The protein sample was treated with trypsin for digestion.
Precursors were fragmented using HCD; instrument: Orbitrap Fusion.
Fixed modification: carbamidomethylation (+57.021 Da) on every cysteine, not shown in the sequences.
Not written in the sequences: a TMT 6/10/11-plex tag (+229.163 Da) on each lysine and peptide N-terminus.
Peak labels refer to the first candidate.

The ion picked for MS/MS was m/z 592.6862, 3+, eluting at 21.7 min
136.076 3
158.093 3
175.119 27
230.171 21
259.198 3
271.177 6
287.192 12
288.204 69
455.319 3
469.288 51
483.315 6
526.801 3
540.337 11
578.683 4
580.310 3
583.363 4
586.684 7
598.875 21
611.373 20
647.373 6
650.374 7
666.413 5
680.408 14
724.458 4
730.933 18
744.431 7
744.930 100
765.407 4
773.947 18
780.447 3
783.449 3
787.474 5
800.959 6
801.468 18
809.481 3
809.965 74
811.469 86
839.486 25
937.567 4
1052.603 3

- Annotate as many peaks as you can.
  * 136.076 = Imm-Y
* 158.093 = y1-NH3
* 175.119 = y1
* 230.171 = tag ion
* 259.198 = a1
* 271.177 = y2-NH3
* 287.192 = b1
* 288.204 = y2
* 455.319 = a3
* 469.288 = y5++
* 483.315 = b3
* 526.801 = y6++
* 540.337 = b4
* 580.310 = y4
* 586.684 = prec-H2O+++
* 598.875 = b8++
* 611.373 = b5
* 647.373 = y9++
* 650.374 = int(KYE)
* 680.408 = b9++
* 724.458 = b6
* 744.930 = b10++
* 801.468 = b11++
* 839.486 = b7
* 937.567 = y5
* 1052.603 = y6

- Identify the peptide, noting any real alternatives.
  GPVGAIDKYEIR
Confidence in the match: 99%
Other possibilities: none